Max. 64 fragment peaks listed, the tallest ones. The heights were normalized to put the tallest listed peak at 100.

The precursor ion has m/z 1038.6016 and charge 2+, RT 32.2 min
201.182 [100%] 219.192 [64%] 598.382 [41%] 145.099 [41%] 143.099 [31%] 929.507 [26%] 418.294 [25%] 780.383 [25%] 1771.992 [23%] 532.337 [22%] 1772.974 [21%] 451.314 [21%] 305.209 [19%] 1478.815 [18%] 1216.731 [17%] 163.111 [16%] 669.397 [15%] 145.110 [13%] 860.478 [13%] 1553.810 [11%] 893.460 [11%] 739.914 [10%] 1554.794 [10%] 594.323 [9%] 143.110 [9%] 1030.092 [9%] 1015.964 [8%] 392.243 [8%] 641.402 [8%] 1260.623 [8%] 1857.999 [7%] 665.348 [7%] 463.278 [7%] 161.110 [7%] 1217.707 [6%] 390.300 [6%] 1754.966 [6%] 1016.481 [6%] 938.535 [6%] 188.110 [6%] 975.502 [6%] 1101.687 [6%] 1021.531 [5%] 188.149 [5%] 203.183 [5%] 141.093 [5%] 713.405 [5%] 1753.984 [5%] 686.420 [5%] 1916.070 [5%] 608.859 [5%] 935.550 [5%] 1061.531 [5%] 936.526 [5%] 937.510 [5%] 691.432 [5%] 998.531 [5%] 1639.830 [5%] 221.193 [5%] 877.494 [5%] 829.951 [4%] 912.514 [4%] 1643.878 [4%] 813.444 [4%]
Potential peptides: {"(+304.21)-LNHK(+304.21)DFDFK(+304.21)": "99%"}
Modified residues: an iTRAQ 8-plex tag on the N-terminus, an iTRAQ 8-plex tag on K4 and an iTRAQ 8-plex tag on K9
Chemical formula: C75[13C]21H150N23[15N]3O24
Calculated mass: 2075.1932 Da
Matched intensity: 31%
Bond coverage: 8 of 8
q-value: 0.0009
Neutral mass: 2075.189 Da
Order not fixed by the main ion series: none
Matched peaks:
201.182 [100%] [n/a] 219.192 [64%] [n/a] 598.382 [41%] [y2] 145.099 [41%] [n/a] 143.099 [31%] [n/a] 929.507 [26%] [n/a] 418.294 [25%] [b1] 780.383 [25%] [n/a] 1771.992 [23%] [n/a] 532.337 [22%] [b2] 1772.974 [21%] [n/a] 451.314 [21%] [y1] 305.209 [19%] [tag ion] 1478.815 [18%] [b7] 1216.731 [17%] [b5] 163.111 [16%] [n/a] 669.397 [15%] [b3] 145.110 [13%] [n/a] 860.478 [13%] [y4] 1553.810 [11%] [n/a] 893.460 [11%] [n/a] 739.914 [10%] [b7(2+)] 1554.794 [10%] [n/a] 594.323 [9%] [n/a] 143.110 [9%] [n/a] 1030.092 [9%] [precursor-17(2+)] 1015.964 [8%] [n/a] 392.243 [8%] [n/a] 641.402 [8%] [a3] 1260.623 [8%] [n/a] 1857.999 [7%] [n/a] 665.348 [7%] [n/a] 463.278 [7%] [n/a] 161.110 [7%] [n/a] 1217.707 [6%] [n/a] 390.300 [6%] [a1] 1754.966 [6%] [n/a] 1016.481 [6%] [n/a] 938.535 [6%] [n/a] 188.110 [6%] [n/a] 975.502 [6%] [y5] 1101.687 [6%] [b4] 1021.531 [5%] [n/a] 188.149 [5%] [n/a] 203.183 [5%] [n/a] 141.093 [5%] [n/a] 713.405 [5%] [y3] 1753.984 [5%] [n/a] 686.420 [5%] [n/a] 1916.070 [5%] [n/a] 608.859 [5%] [b5(2+)] 935.550 [5%] [n/a] 1061.531 [5%] [n/a] 936.526 [5%] [n/a] 937.510 [5%] [n/a] 691.432 [5%] [n/a] 998.531 [5%] [n/a] 1639.830 [5%] [n/a] 221.193 [5%] [n/a] 877.494 [5%] [n/a] 829.951 [4%] [y8(2+)] 912.514 [4%] [n/a] 1643.878 [4%] [n/a] 813.444 [4%] [b8(2+)]

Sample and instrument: The sample derives from Penaeus vannamei. Experimental condition: material: hepatopancreas; treatment: white spot syndrome virus infection; time: 12 h post infection. Peptides were produced with trypsin as the protease. Mass spectrometer: Q Exactive HF.